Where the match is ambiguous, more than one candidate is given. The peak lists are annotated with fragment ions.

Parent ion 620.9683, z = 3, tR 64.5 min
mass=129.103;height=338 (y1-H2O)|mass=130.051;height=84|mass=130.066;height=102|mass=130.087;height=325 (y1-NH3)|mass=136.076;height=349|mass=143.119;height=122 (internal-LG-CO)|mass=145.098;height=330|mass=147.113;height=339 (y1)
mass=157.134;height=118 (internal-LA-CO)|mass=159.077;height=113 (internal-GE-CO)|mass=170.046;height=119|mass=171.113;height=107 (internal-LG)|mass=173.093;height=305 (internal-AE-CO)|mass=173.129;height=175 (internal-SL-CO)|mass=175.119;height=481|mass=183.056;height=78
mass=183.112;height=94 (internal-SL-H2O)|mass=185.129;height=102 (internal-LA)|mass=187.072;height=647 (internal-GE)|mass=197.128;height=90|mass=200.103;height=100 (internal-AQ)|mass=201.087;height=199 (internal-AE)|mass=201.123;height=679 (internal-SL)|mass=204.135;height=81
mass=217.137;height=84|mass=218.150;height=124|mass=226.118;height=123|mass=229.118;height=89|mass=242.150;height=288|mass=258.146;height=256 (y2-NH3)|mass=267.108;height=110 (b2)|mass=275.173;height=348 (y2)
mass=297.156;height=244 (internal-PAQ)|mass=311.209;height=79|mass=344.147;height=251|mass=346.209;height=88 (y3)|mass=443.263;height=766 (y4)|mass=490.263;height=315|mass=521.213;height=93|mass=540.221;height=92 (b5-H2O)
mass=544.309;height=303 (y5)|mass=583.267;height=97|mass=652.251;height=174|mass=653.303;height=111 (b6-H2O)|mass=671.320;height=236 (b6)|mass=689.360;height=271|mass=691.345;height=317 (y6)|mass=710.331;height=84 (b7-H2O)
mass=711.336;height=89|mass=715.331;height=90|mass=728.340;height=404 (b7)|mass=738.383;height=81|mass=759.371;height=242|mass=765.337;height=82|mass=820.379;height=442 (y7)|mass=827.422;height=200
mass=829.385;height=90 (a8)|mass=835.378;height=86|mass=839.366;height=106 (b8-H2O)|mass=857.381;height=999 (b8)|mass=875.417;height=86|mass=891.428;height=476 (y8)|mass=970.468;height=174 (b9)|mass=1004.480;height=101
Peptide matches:
#1 EHGFSLGELAEM(ox)TPAQK | probable, 90%
Modifications: oxidation on M12; Cleavages seen: 12 of 16; Source protein: Histone family protein nucleoid-structuring protein H-NS (Pden_3156, A1B6U3); Organism: Paracoccus denitrificans

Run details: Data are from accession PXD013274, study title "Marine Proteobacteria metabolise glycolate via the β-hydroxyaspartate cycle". Sample origin: Paracoccus denitrificans PD1222. Proteins were proteolysed with trypsin. MS/MS acquired on Q Exactive.